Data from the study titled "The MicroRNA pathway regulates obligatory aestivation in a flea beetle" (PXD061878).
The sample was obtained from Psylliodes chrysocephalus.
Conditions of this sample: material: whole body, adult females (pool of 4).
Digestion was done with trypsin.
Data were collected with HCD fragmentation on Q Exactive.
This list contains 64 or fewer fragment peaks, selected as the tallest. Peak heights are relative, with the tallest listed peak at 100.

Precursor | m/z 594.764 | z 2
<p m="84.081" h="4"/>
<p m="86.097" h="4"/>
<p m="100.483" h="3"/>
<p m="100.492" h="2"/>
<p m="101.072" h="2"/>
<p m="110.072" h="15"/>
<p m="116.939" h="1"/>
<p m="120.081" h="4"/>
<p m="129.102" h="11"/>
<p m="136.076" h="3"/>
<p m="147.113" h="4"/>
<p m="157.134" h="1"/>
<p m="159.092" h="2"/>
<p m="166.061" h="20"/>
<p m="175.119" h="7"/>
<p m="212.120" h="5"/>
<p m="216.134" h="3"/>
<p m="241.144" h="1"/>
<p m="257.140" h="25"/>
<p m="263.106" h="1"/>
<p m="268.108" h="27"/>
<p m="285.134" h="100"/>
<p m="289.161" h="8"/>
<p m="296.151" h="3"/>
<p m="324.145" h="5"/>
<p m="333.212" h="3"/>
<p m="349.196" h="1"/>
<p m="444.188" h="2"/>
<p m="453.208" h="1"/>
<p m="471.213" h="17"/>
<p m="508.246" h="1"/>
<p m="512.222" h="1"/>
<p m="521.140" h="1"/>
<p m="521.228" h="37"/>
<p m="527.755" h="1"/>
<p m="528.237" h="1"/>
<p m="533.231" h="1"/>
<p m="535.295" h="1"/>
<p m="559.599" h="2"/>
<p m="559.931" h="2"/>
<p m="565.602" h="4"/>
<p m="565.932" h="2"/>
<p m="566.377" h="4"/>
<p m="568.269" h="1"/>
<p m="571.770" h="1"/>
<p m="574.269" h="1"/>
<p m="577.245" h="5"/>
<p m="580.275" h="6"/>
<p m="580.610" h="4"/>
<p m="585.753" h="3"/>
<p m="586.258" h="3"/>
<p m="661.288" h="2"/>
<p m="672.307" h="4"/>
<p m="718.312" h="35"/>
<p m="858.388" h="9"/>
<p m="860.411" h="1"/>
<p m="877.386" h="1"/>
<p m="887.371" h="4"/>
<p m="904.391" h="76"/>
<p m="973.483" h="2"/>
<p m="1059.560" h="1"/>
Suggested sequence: FHWGQS(+27.99)ENR
Estimated probability: 90%
Not ruled out: none
PTMs: formylation on S6 | Formula: C52H69N17O16 | Calculated mass: 1187.5108 Da | Explained intensity: 70% | Bonds covered: 7 of 8 | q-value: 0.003 | From protein: Uncharacterized protein (PSYICH_LOCUS1702, A0A9P0CBI3) | Organism: Psylliodes chrysocephalus | Measured neutral mass: 1187.513 Da | Order not fixed by the main ion series: S6-E7
Interpreted peaks: 175.119 -> y1; 289.161 -> y2; 533.231 -> y4; 661.288 -> y5; 718.312 -> y6; 904.391 -> y7; 521.228 -> y8^2+; 285.134 -> b2; 471.213 -> b3; 528.237 -> b4; 887.371 -> y7-NH3; 444.188 -> y7-NH3^2+; 512.222 -> y8-H2O^2+; 453.208 -> b3-H2O; 257.140 -> a2; 585.753 -> p-H2O^2+; 296.151 -> int(HW-CO); 324.145 -> int(HW); 101.072 -> imm. Q; 110.072 -> imm. H; 120.081 -> imm. F; 159.092 -> imm. W; 586.258 -> p-H2O^2+ 13C